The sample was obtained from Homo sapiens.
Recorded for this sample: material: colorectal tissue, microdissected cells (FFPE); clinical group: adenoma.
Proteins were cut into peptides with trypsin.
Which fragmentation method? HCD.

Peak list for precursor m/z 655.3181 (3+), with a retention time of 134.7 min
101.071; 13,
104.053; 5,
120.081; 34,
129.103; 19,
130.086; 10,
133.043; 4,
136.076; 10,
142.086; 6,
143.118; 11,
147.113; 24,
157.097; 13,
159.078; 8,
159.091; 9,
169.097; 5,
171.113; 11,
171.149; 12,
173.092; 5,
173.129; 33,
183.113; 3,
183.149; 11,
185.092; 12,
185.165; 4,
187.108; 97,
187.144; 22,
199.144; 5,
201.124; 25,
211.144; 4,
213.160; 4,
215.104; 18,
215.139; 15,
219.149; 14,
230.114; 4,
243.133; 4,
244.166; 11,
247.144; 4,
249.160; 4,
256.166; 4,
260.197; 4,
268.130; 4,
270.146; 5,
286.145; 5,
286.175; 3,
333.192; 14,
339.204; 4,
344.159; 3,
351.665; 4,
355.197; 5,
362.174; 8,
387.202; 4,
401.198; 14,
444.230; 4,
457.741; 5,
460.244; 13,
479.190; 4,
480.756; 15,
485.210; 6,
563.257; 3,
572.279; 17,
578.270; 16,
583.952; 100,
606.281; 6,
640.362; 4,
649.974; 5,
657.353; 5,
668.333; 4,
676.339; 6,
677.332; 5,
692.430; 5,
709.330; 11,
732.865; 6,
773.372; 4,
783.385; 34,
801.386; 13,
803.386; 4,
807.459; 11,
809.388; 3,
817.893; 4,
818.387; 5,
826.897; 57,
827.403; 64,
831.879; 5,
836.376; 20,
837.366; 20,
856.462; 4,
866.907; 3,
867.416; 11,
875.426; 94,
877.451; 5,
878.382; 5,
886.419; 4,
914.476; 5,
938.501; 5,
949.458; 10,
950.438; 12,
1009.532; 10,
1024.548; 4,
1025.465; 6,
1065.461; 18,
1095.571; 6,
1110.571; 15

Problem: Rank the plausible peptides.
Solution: DVPSTERMVLC[Carbamidomethyl]SQQWK
Confidence: 0.99
Lower-ranked matches: nothing close

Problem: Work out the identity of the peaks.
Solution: [(101.071, "imm Q"), (104.053, "imm M"), (129.103, "y_1-H2O"), (130.086, "y_1-NH3"), (133.043, "imm C(cam)"), (147.113, "y_1"), (159.091, "imm W"), (187.108, "a_2"), (215.104, "b_2"), (333.192, "y_2"), (344.159, "internal-SQQ"), (387.202, "internal-TER"), (444.230, "y_3-NH3"), (572.279, "y_4-NH3"), (583.952, "y_14+++"), (668.333, "y_10++"), (676.339, "y_5"), (732.865, "y_11++"), (783.385, "y_12++"), (817.893, "y_13-H2O++"), (818.387, "y_13-NH3++"), (826.897, "y_13++"), (827.403, "y_13++ isotope"), (836.376, "y_6"), (866.907, "y_14-NH3++"), (875.426, "y_14++"), (949.458, "y_7"), (1110.571, "b_10-H2O")]